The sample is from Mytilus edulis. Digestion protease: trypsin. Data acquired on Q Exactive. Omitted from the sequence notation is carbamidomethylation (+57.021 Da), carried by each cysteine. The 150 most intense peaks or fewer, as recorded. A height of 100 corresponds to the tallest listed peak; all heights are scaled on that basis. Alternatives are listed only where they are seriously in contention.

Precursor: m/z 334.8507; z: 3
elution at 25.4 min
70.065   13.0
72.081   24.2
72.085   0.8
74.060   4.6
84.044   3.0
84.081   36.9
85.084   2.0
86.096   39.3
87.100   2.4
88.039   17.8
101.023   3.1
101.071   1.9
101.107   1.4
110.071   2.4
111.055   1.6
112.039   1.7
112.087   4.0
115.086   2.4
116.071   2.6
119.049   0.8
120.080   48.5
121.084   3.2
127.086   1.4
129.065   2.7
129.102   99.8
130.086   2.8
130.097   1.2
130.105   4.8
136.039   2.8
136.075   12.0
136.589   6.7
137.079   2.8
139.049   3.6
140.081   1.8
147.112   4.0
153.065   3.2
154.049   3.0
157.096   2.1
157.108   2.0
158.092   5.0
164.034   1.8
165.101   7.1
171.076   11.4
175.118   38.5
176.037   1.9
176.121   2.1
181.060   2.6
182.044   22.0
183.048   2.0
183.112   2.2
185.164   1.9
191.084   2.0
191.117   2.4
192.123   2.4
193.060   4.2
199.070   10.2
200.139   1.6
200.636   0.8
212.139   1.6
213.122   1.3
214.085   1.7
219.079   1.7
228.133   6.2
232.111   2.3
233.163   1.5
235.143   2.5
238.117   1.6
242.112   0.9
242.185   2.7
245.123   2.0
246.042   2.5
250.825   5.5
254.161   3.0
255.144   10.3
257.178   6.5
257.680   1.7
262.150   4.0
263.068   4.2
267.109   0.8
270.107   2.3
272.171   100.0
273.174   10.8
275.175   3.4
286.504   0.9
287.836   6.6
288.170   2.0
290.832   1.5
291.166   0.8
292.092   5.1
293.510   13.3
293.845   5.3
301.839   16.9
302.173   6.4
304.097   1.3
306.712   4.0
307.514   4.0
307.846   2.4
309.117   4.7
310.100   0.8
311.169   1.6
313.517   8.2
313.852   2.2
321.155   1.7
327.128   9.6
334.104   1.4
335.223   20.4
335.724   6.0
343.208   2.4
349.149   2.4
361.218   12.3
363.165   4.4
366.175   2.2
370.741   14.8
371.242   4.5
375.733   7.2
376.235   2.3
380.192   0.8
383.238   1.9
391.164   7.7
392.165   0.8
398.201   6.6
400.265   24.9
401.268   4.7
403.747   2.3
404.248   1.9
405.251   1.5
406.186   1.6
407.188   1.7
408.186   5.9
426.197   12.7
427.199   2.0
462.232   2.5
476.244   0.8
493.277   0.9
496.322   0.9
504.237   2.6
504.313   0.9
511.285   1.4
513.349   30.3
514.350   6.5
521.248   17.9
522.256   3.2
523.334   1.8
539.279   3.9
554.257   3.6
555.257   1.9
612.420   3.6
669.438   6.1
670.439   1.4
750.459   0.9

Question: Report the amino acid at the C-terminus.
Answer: R = arginine.

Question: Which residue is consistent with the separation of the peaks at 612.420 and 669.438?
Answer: A residue mass of 57.021, that of glycine (G), matches the observed gap of 57.018.

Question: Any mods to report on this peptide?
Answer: Yes (oxidation on M2).

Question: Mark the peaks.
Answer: 272.171 = y2 | 86.096 = imm L/I | 175.118 = y1 | 84.081 = imm K-17 | 513.349 = y4 | 400.265 = y3 | 72.081 = imm V | 88.039 = a1 | 370.741 = y7(2+) | 70.065 = imm P | 426.197 = b5-64 | 273.174 = y2 M+1 | 255.144 = y2-17 | 199.070 = b2-64 | 327.128 = b4-64 | 313.517 = parent-64(3+) | 136.589 = y2(2+) | 257.178 = y4(2+) | 514.350 = y4 M+1 | 228.133 = internal-AGV | 669.438 = y6 | 158.092 = y1-17 | 401.268 = y3 M+1 | 371.242 = y7(2+) M+1 | 263.068 = b2 | 306.712 = y5(2+) | 112.087 = imm R-17 | 539.279 = b6-64 | 612.420 = y5 | 254.161 = y2-18 | 192.123 = y3-17(2+) | 87.100 = imm L/I M+1 | 270.107 = b3-64 | 313.852 = parent-64(3+) M+1 | 176.121 = y1 M+1 | 427.199 = b5-64 M+1 | 157.108 = y1-18 | 85.084 = imm K-17 M+1 | 383.238 = y3-17 | 257.680 = y4(2+) M+1 | 101.107 = imm K | 670.439 = y6 M+1 | 496.322 = y4-17 | 200.636 = y3(2+)

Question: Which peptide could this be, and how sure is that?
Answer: DM[Oxidation]AGVLKPR (prob. 0.99)

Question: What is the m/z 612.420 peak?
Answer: The ion observed at m/z 612.420 is y5. It represents the last 5 residues (VLKPR), charge 1+.